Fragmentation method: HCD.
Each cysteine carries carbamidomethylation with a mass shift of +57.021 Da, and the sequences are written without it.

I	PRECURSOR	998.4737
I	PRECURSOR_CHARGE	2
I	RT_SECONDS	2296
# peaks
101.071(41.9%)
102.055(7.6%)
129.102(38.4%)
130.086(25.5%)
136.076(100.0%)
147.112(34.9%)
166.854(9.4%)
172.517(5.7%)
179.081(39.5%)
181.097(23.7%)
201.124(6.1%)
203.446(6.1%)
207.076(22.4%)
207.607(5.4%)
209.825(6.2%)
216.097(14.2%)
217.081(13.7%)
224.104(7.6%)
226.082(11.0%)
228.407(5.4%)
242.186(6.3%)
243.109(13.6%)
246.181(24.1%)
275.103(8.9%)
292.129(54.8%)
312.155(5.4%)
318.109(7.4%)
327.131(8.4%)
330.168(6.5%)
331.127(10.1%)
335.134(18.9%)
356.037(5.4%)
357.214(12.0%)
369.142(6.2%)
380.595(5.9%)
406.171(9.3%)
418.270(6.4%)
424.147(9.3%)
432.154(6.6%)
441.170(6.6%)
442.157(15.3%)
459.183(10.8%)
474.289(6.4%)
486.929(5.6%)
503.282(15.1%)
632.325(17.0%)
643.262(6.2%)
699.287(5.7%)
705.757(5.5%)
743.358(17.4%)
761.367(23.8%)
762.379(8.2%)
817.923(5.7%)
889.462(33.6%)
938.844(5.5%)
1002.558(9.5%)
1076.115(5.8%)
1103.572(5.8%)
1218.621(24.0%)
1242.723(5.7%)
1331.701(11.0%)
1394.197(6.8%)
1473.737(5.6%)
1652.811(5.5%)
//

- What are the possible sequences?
  (carb)-YQNTDLSEIKEEEQVK, probability 99%

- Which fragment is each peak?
  147.112 y1 | 246.181 y2 | 503.282 y4 | 632.325 y5 | 761.367 y6 | 889.462 y7 | 1218.621 y10 | 1331.701 y11 | 207.076 b1 | 335.134 b2 | 129.102 y1-H2O | 130.086 y1-NH3 | 357.214 y3-NH3 | 743.358 y6-H2O | 318.109 b2-NH3 | 432.154 b3-NH3 | 179.081 a1 | 201.124 internal LS | 216.097 internal NT | 217.081 internal TD | 242.186 internal IK | 243.109 internal QN | 312.155 internal TDL-H2O | 330.168 internal TDL | 331.127 internal NTD | 459.183 internal QNTD | 101.071 immonium Q | 102.055 immonium E | 136.076 immonium Y

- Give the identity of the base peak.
  m/z 136.076 = immonium Y; the immonium ion of tyrosine.

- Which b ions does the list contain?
  b1 and b2.

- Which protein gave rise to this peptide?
  Leucine-rich repeat flightless-interacting protein 1 (LRRFIP1, Q32MZ4), residues 597 to 612.